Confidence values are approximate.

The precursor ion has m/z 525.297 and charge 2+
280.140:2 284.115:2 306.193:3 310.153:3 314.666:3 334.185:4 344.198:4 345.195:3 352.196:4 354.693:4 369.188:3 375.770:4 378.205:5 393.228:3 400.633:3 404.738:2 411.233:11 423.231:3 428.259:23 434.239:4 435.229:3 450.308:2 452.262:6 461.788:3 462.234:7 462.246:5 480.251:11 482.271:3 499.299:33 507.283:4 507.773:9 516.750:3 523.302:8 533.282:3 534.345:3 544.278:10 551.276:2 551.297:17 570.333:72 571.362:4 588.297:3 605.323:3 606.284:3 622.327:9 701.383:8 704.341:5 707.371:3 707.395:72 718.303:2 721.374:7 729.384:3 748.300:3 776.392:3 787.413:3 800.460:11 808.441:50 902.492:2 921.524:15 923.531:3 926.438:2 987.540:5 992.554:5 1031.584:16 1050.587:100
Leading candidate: GALTHAAPGVR [0.99]
PTMs: none
Elemental formula: C45H76N16O13
Share of listed intensity explained: 56%
Backbone bonds with an ion: 8 of 10
Species: Caulobacter vibrioides
Measured neutral mass: 1048.579 Da
Peptide ends: one end was not made by the enzyme
Residues whose order the peaks leave open: P8-G9, V10-R11
Peak labels:
280.140 2 internal HAA
284.115 2 n/a
306.193 3 n/a
310.153 3 n/a
314.666 3 n/a
334.185 4 internal LTH-H2O
344.198 4 n/a
345.195 3 n/a
352.196 4 internal LTH
354.693 4 n/a
369.188 3 n/a
375.770 4 n/a
378.205 5 n/a
393.228 3 n/a
400.633 3 n/a
404.738 2 n/a
411.233 11 y4-NH3
423.231 3 internal ALTH
428.259 23 y4
434.239 4 n/a
435.229 3 n/a
450.308 2 n/a
452.262 6 y9-H2O(2+)
461.788 3 n/a
462.234 7 n/a
462.246 5 b5-H2O
480.251 11 b5
482.271 3 y5-NH3
499.299 33 y5
507.283 4 n/a
507.773 9 n/a
516.750 3 n/a
523.302 8 n/a
533.282 3 b6-H2O
534.345 3 n/a
544.278 10 n/a
551.276 2 n/a
551.297 17 b6
570.333 72 y6
571.362 4 n/a
588.297 3 n/a
605.323 3 n/a
606.284 3 n/a
622.327 9 b7
701.383 8 b8-H2O
704.341 5 n/a
707.371 3 n/a
707.395 72 y7
718.303 2 n/a
721.374 7 n/a
729.384 3 n/a
748.300 3 n/a
776.392 3 b9
787.413 3 n/a
800.460 11 n/a
808.441 50 y8
902.492 2 n/a
921.524 15 y9
923.531 3 n/a
926.438 2 n/a
987.540 5 n/a
992.554 5 y10
1031.584 16 n/a
1050.587 100 n/a

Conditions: Origin (species): Caulobacter vibrioides NA1000. Experimental condition: strain: NA1000; medium: PYE. The digest was prepared with trypsin. Source instrument: timsTOF Pro.